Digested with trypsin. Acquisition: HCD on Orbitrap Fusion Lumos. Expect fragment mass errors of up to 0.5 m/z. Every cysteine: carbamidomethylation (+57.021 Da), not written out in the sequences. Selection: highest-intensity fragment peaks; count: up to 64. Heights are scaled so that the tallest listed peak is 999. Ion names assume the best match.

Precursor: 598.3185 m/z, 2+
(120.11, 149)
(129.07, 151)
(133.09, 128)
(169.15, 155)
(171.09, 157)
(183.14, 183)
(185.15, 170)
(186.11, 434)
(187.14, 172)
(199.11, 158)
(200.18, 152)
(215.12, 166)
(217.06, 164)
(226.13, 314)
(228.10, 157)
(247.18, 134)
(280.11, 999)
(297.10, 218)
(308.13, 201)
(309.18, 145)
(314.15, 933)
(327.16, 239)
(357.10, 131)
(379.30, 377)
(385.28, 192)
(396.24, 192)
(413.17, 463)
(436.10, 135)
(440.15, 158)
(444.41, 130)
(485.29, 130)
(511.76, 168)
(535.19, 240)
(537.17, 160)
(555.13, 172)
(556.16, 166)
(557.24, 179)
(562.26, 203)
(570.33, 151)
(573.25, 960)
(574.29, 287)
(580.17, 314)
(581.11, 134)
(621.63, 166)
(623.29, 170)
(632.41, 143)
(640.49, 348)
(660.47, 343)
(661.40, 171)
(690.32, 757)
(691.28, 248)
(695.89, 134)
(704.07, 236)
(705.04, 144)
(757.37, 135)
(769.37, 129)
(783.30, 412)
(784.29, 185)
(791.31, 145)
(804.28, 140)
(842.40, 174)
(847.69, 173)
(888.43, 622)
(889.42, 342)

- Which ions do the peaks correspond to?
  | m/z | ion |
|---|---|
| 247.18 | y2 |
| 573.25 | y5 |
| 783.30 | y7 |
| 186.11 | b2 |
| 314.15 | b3 |
| 413.17 | b4 |
| 623.29 | b6 |
| 297.10 | b3-NH3 |
| 396.24 | b4-NH3 |
| 385.28 | a4 |
| 574.29 | y5 iso1 |
| 784.29 | y7 iso1 |

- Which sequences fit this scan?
  GQQVPLPQTLD (0.99)